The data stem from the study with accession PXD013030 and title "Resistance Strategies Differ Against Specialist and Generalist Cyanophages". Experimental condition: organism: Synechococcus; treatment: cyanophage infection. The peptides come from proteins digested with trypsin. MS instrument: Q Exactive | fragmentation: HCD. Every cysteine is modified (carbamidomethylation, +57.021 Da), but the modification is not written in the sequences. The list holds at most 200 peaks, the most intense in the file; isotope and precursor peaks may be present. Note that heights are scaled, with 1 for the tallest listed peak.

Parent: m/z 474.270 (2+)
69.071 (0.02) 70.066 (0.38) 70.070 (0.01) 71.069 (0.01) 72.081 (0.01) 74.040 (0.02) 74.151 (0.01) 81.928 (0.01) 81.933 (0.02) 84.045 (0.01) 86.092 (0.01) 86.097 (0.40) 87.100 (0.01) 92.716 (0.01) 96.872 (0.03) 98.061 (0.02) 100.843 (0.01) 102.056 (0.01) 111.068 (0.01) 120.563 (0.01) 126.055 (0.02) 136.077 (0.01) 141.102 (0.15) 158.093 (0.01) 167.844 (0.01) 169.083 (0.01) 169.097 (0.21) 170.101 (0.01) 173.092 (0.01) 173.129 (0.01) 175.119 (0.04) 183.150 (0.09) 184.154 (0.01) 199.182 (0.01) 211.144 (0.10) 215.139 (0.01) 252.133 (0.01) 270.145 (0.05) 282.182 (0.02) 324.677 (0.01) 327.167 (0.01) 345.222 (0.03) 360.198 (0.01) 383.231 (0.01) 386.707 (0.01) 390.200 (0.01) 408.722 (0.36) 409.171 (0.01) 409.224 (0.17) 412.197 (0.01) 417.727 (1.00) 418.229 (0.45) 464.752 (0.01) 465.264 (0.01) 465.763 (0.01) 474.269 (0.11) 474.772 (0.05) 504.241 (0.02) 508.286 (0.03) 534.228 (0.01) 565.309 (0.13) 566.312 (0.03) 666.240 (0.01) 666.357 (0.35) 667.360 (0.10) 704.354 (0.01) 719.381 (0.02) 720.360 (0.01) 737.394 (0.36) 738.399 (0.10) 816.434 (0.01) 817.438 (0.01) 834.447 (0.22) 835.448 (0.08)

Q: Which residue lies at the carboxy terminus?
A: Arginine (R)

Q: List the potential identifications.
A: IPATGYGIR (prob. 99%)

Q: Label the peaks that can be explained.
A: imm P (70.066) | imm P 13C (71.069) | imm L/I (86.097) | imm L/I 13C (87.100) | imm Y (136.077) | internal PA-CO (141.102) | y1-NH3 (158.093) | internal PA (169.097) | internal PA 13C (170.101) | internal AT (173.092) | y1 (175.119) | a2 (183.150) | a2 13C (184.154) | b2 (211.144) | internal PAT-H2O (252.133) | internal PAT (270.145) | b3 (282.182) | y6-H2O(2+) (324.677) | internal PATG (327.167) | y3 (345.222) | y7-H2O(2+) (360.198) | b4 (383.231) | y8-H2O(2+) (408.722) | y8-H2O(2+) 13C (409.224) | y8(2+) (417.727) | y8(2+) 13C (418.229) | parent-H2O(2+) (465.264) | parent-H2O(2+) 13C (465.763) | parent(2+) (474.269) | parent(2+) 13C (474.772) | y4 (508.286) | y5 (565.309) | y5 13C (566.312) | y6 (666.357) | y6 13C (667.360) | y7-H2O (719.381) | y7 (737.394) | y7 13C (738.399) | y8-H2O (816.434) | y8-H2O 13C (817.438) | y8 (834.447) | y8 13C (835.448)

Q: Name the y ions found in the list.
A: y1, y3, y4, y5, y6, y7 and y8.

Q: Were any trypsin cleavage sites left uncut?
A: There are none.

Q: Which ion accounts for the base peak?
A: For m/z 417.727, the assignment is y8(2+): the last 8 residues (PATGYGIR), charge 2+.